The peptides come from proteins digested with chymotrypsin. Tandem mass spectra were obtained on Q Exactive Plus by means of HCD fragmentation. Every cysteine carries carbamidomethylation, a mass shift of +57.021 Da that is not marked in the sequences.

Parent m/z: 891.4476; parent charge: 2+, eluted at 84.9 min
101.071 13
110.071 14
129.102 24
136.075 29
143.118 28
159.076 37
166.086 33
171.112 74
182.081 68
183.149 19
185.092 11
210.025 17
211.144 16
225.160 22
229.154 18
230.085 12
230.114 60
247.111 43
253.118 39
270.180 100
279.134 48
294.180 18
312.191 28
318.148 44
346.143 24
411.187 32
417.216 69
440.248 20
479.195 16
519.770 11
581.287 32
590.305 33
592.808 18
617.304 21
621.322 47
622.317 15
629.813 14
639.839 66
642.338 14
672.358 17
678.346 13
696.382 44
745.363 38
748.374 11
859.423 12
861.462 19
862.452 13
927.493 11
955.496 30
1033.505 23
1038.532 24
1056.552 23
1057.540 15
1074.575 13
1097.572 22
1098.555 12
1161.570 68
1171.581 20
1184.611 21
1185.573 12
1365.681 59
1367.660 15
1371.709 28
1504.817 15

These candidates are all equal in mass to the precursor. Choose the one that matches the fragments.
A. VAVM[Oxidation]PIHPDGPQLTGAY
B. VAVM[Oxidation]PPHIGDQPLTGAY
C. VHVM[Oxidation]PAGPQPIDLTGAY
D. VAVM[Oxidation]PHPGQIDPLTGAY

The answer is B, VAVM[Oxidation]PPHIGDQPLTGAY.

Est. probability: 0.99
Annotated peaks: y1 = 182.08, y2 = 253.12, y4 = 411.19, y6 = 621.32, y11 = 1171.58, y13 = 1365.68, b2 = 171.11, b3 = 270.18, b4 = 417.22, b7 = 748.37, b8 = 861.46, b10 = 1033.51, b11 = 1161.57, b11^2 = 581.29, b12^2 = 629.81, b13 = 1371.71, b11-CH4SO = 1097.57, a2 = 143.12, internal TG = 159.08, internal PL-CO = 183.15, internal PL = 211.14, internal TGA = 230.11, internal VM[Oxidation] = 247.11, internal PLT-H2O = 294.18, internal PLT = 312.19, internal AVM[Oxidation] = 318.15, internal QPLT = 440.25, internal PPHIGD = 617.30, immonium Q = 101.07, immonium H = 110.07, immonium Y = 136.08